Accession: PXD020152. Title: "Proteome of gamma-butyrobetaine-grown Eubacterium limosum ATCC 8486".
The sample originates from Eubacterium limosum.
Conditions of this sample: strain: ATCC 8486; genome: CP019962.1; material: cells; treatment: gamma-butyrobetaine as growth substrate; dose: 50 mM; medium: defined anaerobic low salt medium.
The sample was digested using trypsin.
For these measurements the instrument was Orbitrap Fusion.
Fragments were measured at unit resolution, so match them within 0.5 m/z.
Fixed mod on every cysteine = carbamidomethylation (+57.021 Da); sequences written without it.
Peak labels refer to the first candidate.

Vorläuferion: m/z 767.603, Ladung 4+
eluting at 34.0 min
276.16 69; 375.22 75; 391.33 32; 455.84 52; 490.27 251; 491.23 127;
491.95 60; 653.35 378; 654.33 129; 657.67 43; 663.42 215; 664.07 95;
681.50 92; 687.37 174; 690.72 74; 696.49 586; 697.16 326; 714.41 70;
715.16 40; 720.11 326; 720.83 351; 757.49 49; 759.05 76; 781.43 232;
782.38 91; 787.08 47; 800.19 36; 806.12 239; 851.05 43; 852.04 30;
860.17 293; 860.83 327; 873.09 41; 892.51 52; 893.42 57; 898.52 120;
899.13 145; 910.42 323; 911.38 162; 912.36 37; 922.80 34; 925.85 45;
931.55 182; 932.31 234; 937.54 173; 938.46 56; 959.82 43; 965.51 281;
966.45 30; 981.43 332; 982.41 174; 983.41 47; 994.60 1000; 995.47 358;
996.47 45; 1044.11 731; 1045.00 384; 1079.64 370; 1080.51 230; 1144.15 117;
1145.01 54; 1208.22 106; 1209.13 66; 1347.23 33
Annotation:
276.16  y2 +TR
375.22  y3 +V
490.27  y4 +D
653.35  y5 +Y
781.43  y6 +Q
391.33  y6^2+
910.42  y7 +E
455.84  y7^2+
981.43  y8 +A
1080.51  y9 +V
899.13  y16^2+
787.08  b14^2+
873.09  b16^2+ +TA
937.54  b17^2+ +E
994.60  b18^2+ +N
663.42  b18^3+
1044.11  b19^2+ +V
696.49  b19^3+
1079.64  b20^2+ +A
720.11  b20^3+
1144.15  b21^2+ +E
1208.22  b22^2+ +Q
860.17  b23^3+ +Y
1347.23  b24^2+ +D
898.52  b24^3+
931.55  b25^3+ +V
892.51  y7-H2O
893.42  y7-NH3
654.33  y5 13C
782.38  y6 13C
911.38  y7 13C
982.41  y8 13C
Peptide matches:
1) DGLTDAFNHYHMGITAENVAEQYDVTR, 0.99
Modifications: none
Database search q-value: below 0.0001
Precursor neutral mass: 3066.383 Da